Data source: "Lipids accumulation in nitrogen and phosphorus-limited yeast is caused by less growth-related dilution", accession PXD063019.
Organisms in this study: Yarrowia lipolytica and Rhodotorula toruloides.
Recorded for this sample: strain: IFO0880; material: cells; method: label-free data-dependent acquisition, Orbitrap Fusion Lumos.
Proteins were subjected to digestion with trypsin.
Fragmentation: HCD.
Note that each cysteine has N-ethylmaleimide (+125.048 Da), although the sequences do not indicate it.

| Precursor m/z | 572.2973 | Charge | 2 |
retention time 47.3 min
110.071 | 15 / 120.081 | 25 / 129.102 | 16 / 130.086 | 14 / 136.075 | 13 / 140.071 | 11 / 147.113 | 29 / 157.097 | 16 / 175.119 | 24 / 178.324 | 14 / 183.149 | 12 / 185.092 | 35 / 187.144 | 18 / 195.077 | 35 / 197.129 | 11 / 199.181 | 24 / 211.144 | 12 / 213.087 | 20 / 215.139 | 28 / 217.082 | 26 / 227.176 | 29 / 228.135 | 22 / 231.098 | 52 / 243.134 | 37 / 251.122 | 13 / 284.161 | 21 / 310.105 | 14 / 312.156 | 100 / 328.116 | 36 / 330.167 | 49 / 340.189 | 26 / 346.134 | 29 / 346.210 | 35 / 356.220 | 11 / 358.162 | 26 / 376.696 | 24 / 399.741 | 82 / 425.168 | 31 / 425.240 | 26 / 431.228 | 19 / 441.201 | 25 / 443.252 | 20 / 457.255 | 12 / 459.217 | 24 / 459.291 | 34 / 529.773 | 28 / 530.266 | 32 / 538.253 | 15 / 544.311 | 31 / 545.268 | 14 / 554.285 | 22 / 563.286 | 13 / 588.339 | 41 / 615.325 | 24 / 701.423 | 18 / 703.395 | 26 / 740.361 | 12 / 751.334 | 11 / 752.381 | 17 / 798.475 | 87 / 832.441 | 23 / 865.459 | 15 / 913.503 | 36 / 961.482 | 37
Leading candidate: ETDPLEIAQK, 99%
Mods: none
Chemical formula: C49H82N12O19
Theoretical neutral mass: 1142.5819 Da
Precursor mass error: -1.6 ppm
Explained intensity: 35%
Observed mass: 1142.580 Da
Peak annotations:
m/z 798.475: y7
m/z 399.741: y7++
m/z 231.098: b2
m/z 588.339: y5
m/z 328.116: b3-H2O
m/z 913.503: y8
m/z 346.210: y3
m/z 459.291: y4
m/z 425.168: b4-H2O
m/z 147.113: y1
m/z 340.189: internal PLE
m/z 213.087: b2-H2O
m/z 701.423: y6
m/z 129.102: y1-H2O
m/z 538.253: b5-H2O
m/z 130.086: y1-NH3
m/z 457.255: y8++
m/z 356.220: internal LEI